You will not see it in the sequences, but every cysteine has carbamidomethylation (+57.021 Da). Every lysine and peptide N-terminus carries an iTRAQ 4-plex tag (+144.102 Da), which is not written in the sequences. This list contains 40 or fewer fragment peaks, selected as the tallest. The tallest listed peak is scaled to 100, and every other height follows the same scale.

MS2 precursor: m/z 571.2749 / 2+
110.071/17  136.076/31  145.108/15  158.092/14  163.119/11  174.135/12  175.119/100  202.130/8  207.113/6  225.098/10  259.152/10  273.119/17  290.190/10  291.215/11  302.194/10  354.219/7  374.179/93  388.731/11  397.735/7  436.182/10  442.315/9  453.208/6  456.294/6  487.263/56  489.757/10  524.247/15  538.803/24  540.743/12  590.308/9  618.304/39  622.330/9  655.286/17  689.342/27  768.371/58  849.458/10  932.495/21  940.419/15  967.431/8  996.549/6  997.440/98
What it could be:
1) GGDLMAYDR	0.99
Calculated monoisotopic mass: 1140.5355 Da | Explained intensity: 65% | Bond coverage: 7 of 8 | From protein: Heterogeneous nuclear ribonucleoprotein K (Hnrnpk, P61979) | Protein's organism: Mus musculus | Observed mass: 1140.535 Da | Order not shown by the fragments: Y7-D8
Assigned peaks:
  136.076 imm. Y
  145.108 tag ion
  158.092 y1-NH3
  174.135 a1
  175.119 y1
  202.130 b1
  259.152 b2
  273.119 y2-NH3
  374.179 b3
  436.182 y3-NH3
  453.208 y3
  487.263 b4
  524.247 y4
  590.308 a5
  618.304 b5
  655.286 y5
  689.342 b6
  768.371 y6
  940.419 y8
  967.431 b8

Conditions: The biological material was derived from Mus musculus. Sample conditions: material: sperm; itraq mix: Cmtm4 knockout and wild type. The protease used was trypsin. The mass spectrometer was Q Exactive.